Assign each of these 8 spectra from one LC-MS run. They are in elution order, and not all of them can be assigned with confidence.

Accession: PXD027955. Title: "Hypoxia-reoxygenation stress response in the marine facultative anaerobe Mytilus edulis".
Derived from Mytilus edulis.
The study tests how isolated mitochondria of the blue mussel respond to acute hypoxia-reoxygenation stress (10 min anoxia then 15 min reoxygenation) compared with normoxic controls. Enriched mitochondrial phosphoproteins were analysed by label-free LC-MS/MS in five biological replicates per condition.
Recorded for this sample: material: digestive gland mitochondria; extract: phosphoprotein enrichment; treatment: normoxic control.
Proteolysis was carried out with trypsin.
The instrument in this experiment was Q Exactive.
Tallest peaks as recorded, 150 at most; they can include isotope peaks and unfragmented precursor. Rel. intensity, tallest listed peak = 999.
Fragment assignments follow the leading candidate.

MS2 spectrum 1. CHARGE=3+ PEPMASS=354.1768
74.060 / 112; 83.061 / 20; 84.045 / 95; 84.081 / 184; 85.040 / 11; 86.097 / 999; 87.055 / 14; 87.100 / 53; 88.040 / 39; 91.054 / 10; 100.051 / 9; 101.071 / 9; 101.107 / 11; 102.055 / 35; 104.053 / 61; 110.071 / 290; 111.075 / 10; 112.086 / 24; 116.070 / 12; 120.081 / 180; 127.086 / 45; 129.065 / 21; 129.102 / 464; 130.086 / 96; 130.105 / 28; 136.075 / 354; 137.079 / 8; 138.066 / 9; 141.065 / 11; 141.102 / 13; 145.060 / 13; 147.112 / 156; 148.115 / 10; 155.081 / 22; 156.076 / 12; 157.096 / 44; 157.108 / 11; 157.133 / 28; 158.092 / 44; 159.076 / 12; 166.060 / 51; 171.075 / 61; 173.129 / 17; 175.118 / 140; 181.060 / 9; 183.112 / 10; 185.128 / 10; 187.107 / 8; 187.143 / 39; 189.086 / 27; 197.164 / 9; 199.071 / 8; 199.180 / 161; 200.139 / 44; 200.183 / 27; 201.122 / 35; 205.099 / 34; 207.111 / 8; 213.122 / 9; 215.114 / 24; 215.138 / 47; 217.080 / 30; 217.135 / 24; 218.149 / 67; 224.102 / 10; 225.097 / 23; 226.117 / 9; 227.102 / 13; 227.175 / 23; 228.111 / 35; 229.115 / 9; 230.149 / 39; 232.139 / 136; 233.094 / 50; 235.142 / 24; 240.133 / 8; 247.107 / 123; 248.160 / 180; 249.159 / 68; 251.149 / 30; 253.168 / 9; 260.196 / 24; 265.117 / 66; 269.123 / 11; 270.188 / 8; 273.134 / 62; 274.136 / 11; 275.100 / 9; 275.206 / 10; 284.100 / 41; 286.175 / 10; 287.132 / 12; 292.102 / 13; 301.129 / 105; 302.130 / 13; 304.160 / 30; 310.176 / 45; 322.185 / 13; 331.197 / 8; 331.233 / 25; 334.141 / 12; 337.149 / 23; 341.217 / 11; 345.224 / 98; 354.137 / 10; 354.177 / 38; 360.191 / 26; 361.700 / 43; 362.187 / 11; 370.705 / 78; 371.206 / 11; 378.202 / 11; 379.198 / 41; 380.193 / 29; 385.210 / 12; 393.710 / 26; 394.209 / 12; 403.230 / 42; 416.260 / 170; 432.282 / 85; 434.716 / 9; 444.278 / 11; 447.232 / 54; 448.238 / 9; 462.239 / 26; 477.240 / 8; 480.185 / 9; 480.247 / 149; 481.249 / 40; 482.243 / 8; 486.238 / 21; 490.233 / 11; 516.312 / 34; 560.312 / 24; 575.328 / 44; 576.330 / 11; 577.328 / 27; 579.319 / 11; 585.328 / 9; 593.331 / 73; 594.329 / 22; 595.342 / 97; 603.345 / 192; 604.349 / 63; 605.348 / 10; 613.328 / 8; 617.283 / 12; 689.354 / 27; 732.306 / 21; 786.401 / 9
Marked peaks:
* 147.112 = y1
* 74.060 = y1++
* 310.176 = y2
* 447.232 = y3
* 560.312 = y4
* 689.354 = y5
* 786.401 = y6
* 393.710 = y6++
* 217.080 = b2
* 129.102 = y1-H2O
* 130.086 = y1-NH3
* 199.071 = b2-H2O
* 189.086 = a2
* 380.193 = int(ELH)
* 477.240 = int(PELH)
* 84.045 = imm. E-H2O
* 84.081 = imm. K-NH3
* 86.097 = imm. L/I
* 88.040 = imm. D
* 101.107 = imm. K
* 102.055 = imm. E
* 110.071 = imm. H
* 136.075 = imm. Y
* 87.100 = imm. L/I iso1
* 111.075 = imm. H iso1
* 130.105 = y1-H2O iso1
* 137.079 = imm. Y iso1
* 148.115 = y1 iso1
* 394.209 = y6++ iso1
* 448.238 = y3 iso1
Candidate: TDGPELHYK at M+1
Reliability: probable
Explained intensity: 43% | From protein: AMP deaminase 2 (MEDL_34808, A0A8S3SWV5) | Species: Mytilus edulis | Measured neutral mass: 1059.509 Da (M+1 peak)

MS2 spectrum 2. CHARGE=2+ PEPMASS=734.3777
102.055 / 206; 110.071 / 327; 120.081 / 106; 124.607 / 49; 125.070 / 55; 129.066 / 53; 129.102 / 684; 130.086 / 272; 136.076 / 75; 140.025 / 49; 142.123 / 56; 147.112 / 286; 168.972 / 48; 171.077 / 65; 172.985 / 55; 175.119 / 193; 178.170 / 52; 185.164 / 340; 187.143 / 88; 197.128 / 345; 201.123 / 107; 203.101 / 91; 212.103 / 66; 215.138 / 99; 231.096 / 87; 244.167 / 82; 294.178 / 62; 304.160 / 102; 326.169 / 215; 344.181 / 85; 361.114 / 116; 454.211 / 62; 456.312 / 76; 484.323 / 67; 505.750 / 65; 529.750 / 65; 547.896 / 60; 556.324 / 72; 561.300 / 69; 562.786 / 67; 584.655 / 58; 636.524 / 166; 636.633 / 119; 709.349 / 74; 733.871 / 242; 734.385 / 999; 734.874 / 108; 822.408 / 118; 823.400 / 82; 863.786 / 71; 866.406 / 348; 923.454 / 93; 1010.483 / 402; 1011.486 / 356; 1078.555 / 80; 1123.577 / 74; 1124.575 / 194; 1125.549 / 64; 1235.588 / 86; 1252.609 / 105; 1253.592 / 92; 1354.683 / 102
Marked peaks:
* 175.119 = y1
* 304.160 = y2
* 561.300 = y4
* 822.408 = y6
* 923.454 = y7
* 1010.483 = y8
* 505.750 = y8++
* 1123.577 = y9
* 1252.609 = y10
* 215.138 = b2
* 344.181 = b3
* 1235.588 = y10-NH3
* 197.128 = b2-H2O
* 326.169 = b3-H2O
* 187.143 = a2
* 733.871 = parent++
* 102.055 = imm. E
* 120.081 = imm. F
* 1011.486 = y8 iso1
* 1124.575 = y9 iso1
Candidate: ITELSTNFKEER at M+1
Reliability: confident
Explained intensity: 35% | From protein: peptidylprolyl isomerase (MEDL_49013, A0A8S3TYQ9) | Species: Mytilus edulis | Measured neutral mass: 1466.741 Da (M+1 peak)

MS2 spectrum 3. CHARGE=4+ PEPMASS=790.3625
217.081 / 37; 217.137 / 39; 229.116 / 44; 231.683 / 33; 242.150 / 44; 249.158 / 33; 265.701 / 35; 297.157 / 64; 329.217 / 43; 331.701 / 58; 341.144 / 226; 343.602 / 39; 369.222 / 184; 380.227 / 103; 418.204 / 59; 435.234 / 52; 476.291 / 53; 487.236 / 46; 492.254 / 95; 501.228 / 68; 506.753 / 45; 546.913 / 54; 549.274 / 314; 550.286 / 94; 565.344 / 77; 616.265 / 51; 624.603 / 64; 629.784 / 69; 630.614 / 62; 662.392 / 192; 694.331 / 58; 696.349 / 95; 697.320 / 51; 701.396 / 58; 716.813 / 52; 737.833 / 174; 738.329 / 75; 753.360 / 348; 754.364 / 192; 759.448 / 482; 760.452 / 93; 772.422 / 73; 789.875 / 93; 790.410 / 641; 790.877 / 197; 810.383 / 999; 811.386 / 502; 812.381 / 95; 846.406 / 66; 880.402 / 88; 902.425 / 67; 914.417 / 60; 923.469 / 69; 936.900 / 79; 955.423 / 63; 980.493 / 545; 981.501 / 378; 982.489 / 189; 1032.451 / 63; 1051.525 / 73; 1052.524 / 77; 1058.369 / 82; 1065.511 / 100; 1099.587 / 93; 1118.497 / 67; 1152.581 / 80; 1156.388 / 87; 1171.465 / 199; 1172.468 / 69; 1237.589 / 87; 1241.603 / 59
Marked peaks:
* 435.234 = y3
* 492.254 = y4
* 549.274 = y5
* 696.349 = y6
* 753.360 = y7
* 810.383 = y8
* 923.469 = y9
* 980.493 = y10
* 1051.525 = y11
* 1152.581 = y12
* 217.081 = b2
* 737.833 = b15++
* 418.204 = y3-NH3
* 697.320 = y15-NH3++
* 936.900 = b21-H2O++
* 242.150 = int(AGL)
* 738.329 = b15++ iso1
* 754.364 = y7 iso1
* 811.386 = y8 iso1
* 981.501 = y10 iso1
* 1052.524 = y11 iso1
Candidate: TDPTGAAHHGGNTWAGGTGGSNTAGLGGFGGPYR at M+2
Reliability: likely
Not ruled out: TDPTGAAHHGGNTWAGGTGGSN[+0.9840]TAGLGGFGGPYR at M+1 (unlikely)
A deamidated peptide is hard to tell from a heavier isotope of the unmodified one.
From protein: von Willebrand factor A domain-containing protein 8 (MEDL_28533, A0A8S3S2G1) | Species: Mytilus edulis | Measured neutral mass: 3157.421 Da (M+2 peak)

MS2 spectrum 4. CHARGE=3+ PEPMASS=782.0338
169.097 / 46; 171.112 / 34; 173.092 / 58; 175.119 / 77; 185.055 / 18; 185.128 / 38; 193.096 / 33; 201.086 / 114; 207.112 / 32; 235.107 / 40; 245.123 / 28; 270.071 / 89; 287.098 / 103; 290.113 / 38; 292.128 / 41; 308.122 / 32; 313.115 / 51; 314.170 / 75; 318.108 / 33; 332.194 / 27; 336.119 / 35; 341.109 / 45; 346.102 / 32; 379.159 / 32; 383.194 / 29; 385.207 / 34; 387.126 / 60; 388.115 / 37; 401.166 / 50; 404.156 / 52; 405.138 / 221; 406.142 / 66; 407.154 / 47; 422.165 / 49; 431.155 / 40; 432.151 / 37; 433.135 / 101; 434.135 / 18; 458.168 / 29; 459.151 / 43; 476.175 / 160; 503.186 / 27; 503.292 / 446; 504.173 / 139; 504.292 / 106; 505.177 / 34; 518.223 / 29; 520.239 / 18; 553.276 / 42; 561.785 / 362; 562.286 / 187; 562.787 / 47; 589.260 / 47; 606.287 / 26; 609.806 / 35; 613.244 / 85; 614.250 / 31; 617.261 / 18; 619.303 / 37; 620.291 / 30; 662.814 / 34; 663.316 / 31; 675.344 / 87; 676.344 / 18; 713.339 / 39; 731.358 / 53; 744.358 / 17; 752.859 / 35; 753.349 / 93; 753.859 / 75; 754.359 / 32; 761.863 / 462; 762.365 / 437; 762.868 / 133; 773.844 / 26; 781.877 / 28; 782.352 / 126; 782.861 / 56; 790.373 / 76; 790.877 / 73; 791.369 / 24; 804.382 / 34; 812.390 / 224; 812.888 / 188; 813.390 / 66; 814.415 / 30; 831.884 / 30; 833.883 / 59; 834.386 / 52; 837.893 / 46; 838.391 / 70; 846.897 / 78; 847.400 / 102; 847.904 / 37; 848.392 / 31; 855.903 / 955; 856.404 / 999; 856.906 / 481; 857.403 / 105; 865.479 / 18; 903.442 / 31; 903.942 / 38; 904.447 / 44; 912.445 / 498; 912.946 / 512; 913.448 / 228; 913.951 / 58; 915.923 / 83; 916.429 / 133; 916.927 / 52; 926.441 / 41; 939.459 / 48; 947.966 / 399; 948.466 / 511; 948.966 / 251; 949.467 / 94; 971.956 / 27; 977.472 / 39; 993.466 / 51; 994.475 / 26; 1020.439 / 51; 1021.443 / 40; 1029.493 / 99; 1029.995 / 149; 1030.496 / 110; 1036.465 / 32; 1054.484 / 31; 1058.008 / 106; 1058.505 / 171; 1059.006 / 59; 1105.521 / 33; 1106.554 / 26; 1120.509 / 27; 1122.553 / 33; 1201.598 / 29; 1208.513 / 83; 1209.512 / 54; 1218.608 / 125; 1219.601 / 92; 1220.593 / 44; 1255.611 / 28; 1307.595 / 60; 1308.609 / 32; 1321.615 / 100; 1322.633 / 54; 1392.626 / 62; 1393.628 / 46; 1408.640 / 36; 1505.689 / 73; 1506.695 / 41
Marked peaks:
* 175.119 = y1
* 503.292 = y5
* 675.344 = y7
* 1122.553 = y10
* 561.785 = y10++
* 619.303 = y11++
* 662.814 = y12++
* 713.339 = y13++
* 761.863 = y14++
* 812.390 = y15++
* 855.903 = y16++
* 912.445 = y17++
* 947.966 = y18++
* 1029.493 = y19++
* 1058.008 = y20++
* 287.098 = b3
* 245.123 = y2-NH3
* 814.415 = y8-NH3
* 977.472 = y9-NH3
* 553.276 = y10-NH3++
* 1307.595 = y12-NH3
* 1408.640 = y13-NH3
* 1505.689 = y14-NH3
* 752.859 = y14-H2O++
* 753.349 = y14-NH3++
* 846.897 = y16-H2O++
* 903.442 = y17-H2O++
* 939.459 = y18-NH3++
* 270.071 = b3-NH3
* 432.151 = b4-H2O
* 433.135 = b4-NH3
* 503.186 = b5-H2O
* 504.173 = b5-NH3
* 617.261 = b6-NH3
* 171.112 = int(GI)
* 185.128 = int(AI)
* 207.112 = int(YA-CO)
* 235.107 = int(YA)
* 292.128 = int(QY)
* 336.119 = int(N[+0.9840]GY)
* 401.166 = int(PTSD)
* 407.154 = int(DQY)
* 434.135 = b4-NH3 iso1
* 504.292 = y5 iso1
* 505.177 = b5-NH3 iso1
* 562.286 = y10++ iso1
* 562.787 = y10++ iso2
* 663.316 = y12++ iso1
* 676.344 = y7 iso1
* 762.365 = y14++ iso1
* 762.868 = y14++ iso2
* 812.888 = y15++ iso1
* 813.390 = y15++ iso2
* 847.400 = y16-H2O++ iso1
* 847.904 = y16-H2O++ iso2
* 856.404 = y16++ iso1
* 856.906 = y16++ iso2
* 857.403 = y16++ iso3
* 903.942 = y17-H2O++ iso1
* 904.447 = y17-H2O++ iso2
* 912.946 = y17++ iso1
* 913.448 = y17++ iso2
* 913.951 = y17++ iso3
* 948.466 = y18++ iso1
* 948.966 = y18++ iso2
* 949.467 = y18++ iso3
* 1029.995 = y19++ iso1
* 1030.496 = y19++ iso2
* 1058.505 = y20++ iso1
* 1059.006 = y20++ iso2
* 1308.609 = y12-NH3 iso1
* 1506.695 = y14-NH3 iso1
Candidate: NN[+0.9840]GYAISTPTSDQYRGDGIASR
Reliability: probable
Explained intensity: 72% | From protein: 2-oxoisovalerate dehydrogenase subunit alpha (MEDL_18244, A0A8S3R720) | Species: Mytilus edulis | Measured neutral mass: 2343.080 Da

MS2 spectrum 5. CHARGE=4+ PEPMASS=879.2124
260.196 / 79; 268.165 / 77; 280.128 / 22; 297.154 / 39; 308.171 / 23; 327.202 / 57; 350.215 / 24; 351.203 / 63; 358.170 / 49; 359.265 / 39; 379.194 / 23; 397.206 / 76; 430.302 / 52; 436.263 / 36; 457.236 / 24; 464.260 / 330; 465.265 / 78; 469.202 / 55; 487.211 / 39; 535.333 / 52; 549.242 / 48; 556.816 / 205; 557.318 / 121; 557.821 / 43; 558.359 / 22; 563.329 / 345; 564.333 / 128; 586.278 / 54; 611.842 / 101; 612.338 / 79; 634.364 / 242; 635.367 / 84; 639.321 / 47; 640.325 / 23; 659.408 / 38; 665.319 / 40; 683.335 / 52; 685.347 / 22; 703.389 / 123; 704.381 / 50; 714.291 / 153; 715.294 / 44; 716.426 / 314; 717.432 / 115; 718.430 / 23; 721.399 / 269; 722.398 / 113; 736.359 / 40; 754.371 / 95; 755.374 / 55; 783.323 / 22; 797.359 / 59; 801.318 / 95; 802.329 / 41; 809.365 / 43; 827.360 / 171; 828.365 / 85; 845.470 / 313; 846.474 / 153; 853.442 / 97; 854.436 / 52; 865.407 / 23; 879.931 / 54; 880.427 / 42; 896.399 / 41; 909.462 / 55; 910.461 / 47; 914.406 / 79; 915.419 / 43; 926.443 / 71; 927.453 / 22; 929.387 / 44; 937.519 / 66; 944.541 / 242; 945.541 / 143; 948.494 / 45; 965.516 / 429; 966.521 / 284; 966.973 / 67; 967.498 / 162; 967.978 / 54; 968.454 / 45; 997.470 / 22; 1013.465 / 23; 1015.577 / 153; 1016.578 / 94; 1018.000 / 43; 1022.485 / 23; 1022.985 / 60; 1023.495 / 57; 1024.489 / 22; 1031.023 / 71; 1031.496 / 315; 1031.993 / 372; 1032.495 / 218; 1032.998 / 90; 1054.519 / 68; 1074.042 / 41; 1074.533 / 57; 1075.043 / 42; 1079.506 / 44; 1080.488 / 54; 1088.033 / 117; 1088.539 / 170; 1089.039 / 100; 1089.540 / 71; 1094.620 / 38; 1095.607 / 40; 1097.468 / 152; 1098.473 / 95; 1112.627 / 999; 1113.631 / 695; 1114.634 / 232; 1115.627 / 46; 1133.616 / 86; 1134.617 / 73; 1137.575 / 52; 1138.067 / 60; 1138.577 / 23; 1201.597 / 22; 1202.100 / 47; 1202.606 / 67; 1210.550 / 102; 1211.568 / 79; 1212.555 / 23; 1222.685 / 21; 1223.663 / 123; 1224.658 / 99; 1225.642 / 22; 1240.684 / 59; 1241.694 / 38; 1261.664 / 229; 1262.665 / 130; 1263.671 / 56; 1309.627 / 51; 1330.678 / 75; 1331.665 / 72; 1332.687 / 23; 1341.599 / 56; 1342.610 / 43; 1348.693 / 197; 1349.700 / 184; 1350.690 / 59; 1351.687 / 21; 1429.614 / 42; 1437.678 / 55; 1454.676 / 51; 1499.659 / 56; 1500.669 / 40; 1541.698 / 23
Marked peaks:
* 260.196 = y2
* 359.265 = y3
* 430.302 = y4
* 558.359 = y5
* 659.408 = y6
* 716.426 = y7
* 845.470 = y8
* 944.541 = y9
* 1015.577 = y10
* 1112.627 = y11
* 556.816 = y11++
* 1240.684 = y12
* 327.202 = b3
* 464.260 = b4
* 563.329 = b5
* 634.364 = b6
* 721.399 = b7
* 965.516 = b9
* 1133.616 = b11
* 1261.664 = b12
* 1348.693 = b13
* 909.462 = b17++
* 966.973 = b18++
* 1031.496 = b19++
* 1088.033 = b20++
* 1137.575 = b21++
* 1201.597 = b22++
* 1094.620 = y11-H2O
* 1095.607 = y11-NH3
* 1222.685 = y12-H2O
* 1223.663 = y12-NH3
* 611.842 = y12-H2O++
* 703.389 = b7-H2O
* 948.494 = b9-NH3
* 1330.678 = b13-H2O
* 1331.665 = b13-NH3
* 1022.485 = b19-H2O++
* 1022.985 = b19-NH3++
* 436.263 = a4
* 535.333 = a5
* 937.519 = a9
* 268.165 = int(PAV)
* 297.154 = int(PAQ)
* 308.171 = int(HVA)
* 350.215 = int(VIH)
* 358.170 = int(GTQA)
* 397.206 = int(PAVE)
* 714.291 = int(PKDEN[+0.9840]E)
* 465.265 = b4 iso1
* 557.318 = y11++ iso1
* 557.821 = y11++ iso2
* 564.333 = b5 iso1
* 612.338 = y12-H2O++ iso1
* 635.367 = b6 iso1
* 715.294 = int(PKDEN[+0.9840]E) iso1
* 717.432 = y7 iso1
* 718.430 = y7 iso2
* 722.398 = b7 iso1
* 846.474 = y8 iso1
* 945.541 = y9 iso1
* 966.521 = b9 iso1
* 1016.578 = y10 iso1
* 1023.495 = b19-NH3++ iso1
* 1031.993 = b19++ iso1
* 1032.495 = b19++ iso2
* 1032.998 = b19++ iso3
* 1088.539 = b20++ iso1
* 1089.039 = b20++ iso2
* 1089.540 = b20++ iso3
* 1113.631 = y11 iso1
* 1114.634 = y11 iso2
* 1134.617 = b11 iso1
* 1138.067 = b21++ iso1
* 1138.577 = b21++ iso2
* 1202.100 = b22++ iso1
* 1202.606 = b22++ iso2
* 1224.658 = y12-NH3 iso1
* 1241.694 = y12 iso1
* 1262.665 = b12 iso1
* 1263.671 = b12 iso2
* 1349.700 = b13 iso1
Candidate: NVIHVASPFPAQSPKDEN[+0.9840]EIVQPAVEGTQAVLK
Reliability: confident
Explained intensity: 75% | From protein: NAD-dependent epimerase/dehydratase domain-containing protein (MEDL_32712, A0A8S3SEA7) | Species: Mytilus edulis | Measured neutral mass: 3512.820 Da

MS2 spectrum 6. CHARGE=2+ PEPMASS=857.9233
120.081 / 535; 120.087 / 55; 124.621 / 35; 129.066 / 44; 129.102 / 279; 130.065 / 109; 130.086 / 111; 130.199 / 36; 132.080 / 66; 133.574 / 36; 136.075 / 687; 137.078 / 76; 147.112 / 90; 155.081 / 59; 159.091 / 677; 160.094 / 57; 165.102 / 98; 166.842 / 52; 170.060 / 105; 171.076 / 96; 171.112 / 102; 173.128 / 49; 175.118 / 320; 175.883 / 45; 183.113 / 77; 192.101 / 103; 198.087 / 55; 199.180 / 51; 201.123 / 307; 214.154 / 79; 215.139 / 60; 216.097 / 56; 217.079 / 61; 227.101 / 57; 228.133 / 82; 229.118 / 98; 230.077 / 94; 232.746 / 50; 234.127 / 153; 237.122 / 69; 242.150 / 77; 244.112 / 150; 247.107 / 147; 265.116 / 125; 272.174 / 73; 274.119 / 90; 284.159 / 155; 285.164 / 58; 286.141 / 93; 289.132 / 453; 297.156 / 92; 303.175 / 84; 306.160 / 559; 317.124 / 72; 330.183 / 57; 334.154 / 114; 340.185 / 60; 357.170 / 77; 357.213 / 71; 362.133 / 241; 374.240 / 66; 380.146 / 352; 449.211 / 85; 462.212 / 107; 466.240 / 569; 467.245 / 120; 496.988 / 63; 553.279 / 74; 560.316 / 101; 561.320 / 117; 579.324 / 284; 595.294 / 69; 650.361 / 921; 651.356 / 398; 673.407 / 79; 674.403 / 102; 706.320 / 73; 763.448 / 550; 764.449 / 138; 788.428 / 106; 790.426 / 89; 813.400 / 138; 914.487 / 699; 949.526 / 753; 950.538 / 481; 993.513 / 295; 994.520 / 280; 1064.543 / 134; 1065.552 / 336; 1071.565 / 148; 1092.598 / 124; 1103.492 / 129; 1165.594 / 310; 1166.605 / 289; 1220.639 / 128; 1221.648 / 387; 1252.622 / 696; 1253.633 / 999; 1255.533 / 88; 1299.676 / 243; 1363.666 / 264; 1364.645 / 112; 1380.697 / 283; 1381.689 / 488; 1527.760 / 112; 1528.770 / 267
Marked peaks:
* 175.118 = y1
* 303.175 = y2
* 466.240 = y3
* 579.324 = y4
* 650.361 = y5
* 763.448 = y6
* 949.526 = y7
* 1064.543 = y8
* 1165.594 = y9
* 1252.622 = y10
* 1380.697 = y11
* 1527.760 = y12
* 334.154 = b2
* 462.212 = b3
* 449.211 = y3-NH3
* 1363.666 = y11-NH3
* 306.160 = a2
* 198.087 = int(QS-H2O)
* 216.097 = int(QS)
* 217.079 = int(TD)
* 120.081 = imm. F
* 136.075 = imm. Y
* 159.091 = imm. W
* 137.078 = imm. Y iso1
* 160.094 = imm. W iso1
* 467.245 = y3 iso1
* 764.449 = y6 iso1
* 950.538 = y7 iso1
* 1065.552 = y8 iso1
* 1166.605 = y9 iso1
* 1253.633 = y10 iso1
* 1381.689 = y11 iso1
* 1528.770 = y12 iso1
Candidate: WFQSTDWIAIYQR at M+1
Reliability: confident
Explained intensity: 55% | From protein: cAMP-dependent protein kinase (MEDL_6156, A0A8S3Q8S5) | Species: Mytilus edulis | Measured neutral mass: 1713.832 Da (M+1 peak)

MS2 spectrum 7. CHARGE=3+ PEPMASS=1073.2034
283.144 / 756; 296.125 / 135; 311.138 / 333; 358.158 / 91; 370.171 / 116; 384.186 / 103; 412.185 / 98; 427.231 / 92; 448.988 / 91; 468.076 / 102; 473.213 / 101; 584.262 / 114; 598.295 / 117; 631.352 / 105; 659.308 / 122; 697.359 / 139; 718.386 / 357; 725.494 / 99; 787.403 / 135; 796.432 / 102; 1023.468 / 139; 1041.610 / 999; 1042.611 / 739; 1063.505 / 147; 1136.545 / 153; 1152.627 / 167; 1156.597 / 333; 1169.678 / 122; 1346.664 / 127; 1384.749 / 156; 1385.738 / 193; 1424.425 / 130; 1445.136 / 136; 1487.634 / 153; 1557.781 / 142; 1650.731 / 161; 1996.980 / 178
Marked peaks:
* 631.352 = y5
* 718.386 = y6
* 1041.610 = y9
* 1169.678 = y10
* 1384.749 = y12
* 311.138 = b2
* 412.185 = b3
* 1152.627 = y10-NH3
* 283.144 = a2
* 384.186 = a3
* 370.171 = int(PSGQ)
* 473.213 = int(STFH)
* 584.262 = int(PSGQDV)
* 1042.611 = y9 iso1
Candidate: FYTPSGQDVLLETSFM[+15.9949]SQQPLLSTFHVK at M+1
Reliability: probable
Explained intensity: 57% | From protein: SRGAP (MEDL_34433, A0A8S3SLG4) | Species: Mytilus edulis | Measured neutral mass: 3216.588 Da (M+1 peak)

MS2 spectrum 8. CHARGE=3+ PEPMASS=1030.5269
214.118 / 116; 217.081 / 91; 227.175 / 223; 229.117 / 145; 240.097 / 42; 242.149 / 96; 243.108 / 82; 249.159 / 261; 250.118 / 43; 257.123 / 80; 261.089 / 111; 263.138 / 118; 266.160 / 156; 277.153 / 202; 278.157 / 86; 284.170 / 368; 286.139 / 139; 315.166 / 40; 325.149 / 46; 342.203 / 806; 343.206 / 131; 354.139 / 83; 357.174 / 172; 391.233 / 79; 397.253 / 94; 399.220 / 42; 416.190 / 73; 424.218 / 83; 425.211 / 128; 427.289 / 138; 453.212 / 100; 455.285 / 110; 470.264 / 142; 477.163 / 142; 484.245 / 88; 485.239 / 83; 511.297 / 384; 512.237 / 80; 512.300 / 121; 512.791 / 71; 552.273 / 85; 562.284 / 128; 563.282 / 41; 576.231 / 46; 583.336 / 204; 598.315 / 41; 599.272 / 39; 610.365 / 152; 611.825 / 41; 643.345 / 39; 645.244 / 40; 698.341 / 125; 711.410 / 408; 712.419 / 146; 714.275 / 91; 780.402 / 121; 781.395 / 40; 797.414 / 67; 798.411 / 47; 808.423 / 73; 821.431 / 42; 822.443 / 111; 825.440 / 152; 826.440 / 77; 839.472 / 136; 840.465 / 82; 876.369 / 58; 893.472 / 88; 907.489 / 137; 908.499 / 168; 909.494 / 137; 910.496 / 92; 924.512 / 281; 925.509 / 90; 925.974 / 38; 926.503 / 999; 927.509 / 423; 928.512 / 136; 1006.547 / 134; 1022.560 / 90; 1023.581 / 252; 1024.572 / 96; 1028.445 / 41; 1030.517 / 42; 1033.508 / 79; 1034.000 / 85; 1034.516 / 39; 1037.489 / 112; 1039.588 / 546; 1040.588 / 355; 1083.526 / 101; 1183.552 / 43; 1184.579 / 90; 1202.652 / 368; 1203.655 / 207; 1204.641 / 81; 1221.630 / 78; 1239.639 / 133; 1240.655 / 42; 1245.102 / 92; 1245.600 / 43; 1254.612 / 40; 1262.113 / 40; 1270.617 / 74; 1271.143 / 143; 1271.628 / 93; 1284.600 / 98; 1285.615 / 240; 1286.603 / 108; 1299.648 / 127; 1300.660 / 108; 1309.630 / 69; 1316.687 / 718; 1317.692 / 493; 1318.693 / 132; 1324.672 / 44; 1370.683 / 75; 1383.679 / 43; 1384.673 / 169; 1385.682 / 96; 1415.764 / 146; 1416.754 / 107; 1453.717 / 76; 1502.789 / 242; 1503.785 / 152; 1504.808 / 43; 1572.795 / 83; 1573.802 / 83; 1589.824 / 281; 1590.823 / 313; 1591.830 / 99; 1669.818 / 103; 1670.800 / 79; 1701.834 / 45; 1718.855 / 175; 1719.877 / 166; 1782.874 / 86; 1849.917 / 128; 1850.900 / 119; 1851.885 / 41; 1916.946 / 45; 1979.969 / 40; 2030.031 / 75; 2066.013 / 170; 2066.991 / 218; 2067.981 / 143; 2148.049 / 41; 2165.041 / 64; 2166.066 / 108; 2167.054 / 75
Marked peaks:
* 284.170 = y2
* 397.253 = y3
* 511.297 = y4
* 610.365 = y5
* 839.472 = y7
* 926.503 = y8
* 1039.588 = y9
* 1202.652 = y10
* 1316.687 = y11
* 1415.764 = y12
* 1502.789 = y13
* 1589.824 = y14
* 1718.855 = y15
* 1849.917 = y16
* 2066.013 = y18
* 1033.508 = y18++
* 2165.041 = y19
* 227.175 = b2
* 342.203 = b3
* 455.285 = b4
* 583.336 = b5
* 711.410 = b6
* 825.440 = b7
* 924.512 = b8
* 1023.581 = b9
* 1239.639 = b11
* 1370.683 = b12
* 266.160 = y2-H2O
* 822.443 = y7-NH3
* 908.499 = y8-H2O
* 1022.560 = y9-NH3
* 1299.648 = y11-NH3
* 1572.795 = y14-NH3
* 1701.834 = y15-NH3
* 2148.049 = y19-NH3
* 1245.102 = y22-NH3++
* 808.423 = b7-NH3
* 907.489 = b8-NH3
* 1006.547 = b9-NH3
* 1221.630 = b11-H2O
* 427.289 = a4
* 214.118 = int(NV)
* 217.081 = int(SE)
* 229.117 = int(LD)
* 242.149 = int(LQ)
* 243.108 = int(QN)
* 249.159 = int(YL-CO)
* 257.123 = int(QQ)
* 261.089 = int(EM)
* 277.153 = int(YL)
* 315.166 = int(TVN)
* 357.174 = int(DLQ)
* 477.163 = int(SEME)
* 278.157 = int(YL) iso1
* 343.206 = b3 iso1
* 512.300 = y4 iso1
* 712.419 = b6 iso1
* 826.440 = b7 iso1
* 925.509 = b8 iso1
* 927.509 = y8 iso1
* 928.512 = y8 iso2
* 1040.588 = y9 iso1
* 1203.655 = y10 iso1
* 1245.600 = y22-NH3++ iso1
* 1300.660 = y11-NH3 iso1
* 1317.692 = y11 iso1
* 1318.693 = y11 iso2
* 1503.785 = y13 iso1
* 1573.802 = y14-NH3 iso1
* 1590.823 = y14 iso1
* 1591.830 = y14 iso2
Candidate: LLDLQQNVVSEMESSVNYLSQTVNIHK at M+1
Reliability: confident
Explained intensity: 68% | From protein: ABI2 (MEDL_44648, A0A8S3TDQ9) | Species: Mytilus edulis | Measured neutral mass: 3088.559 Da (M+1 peak)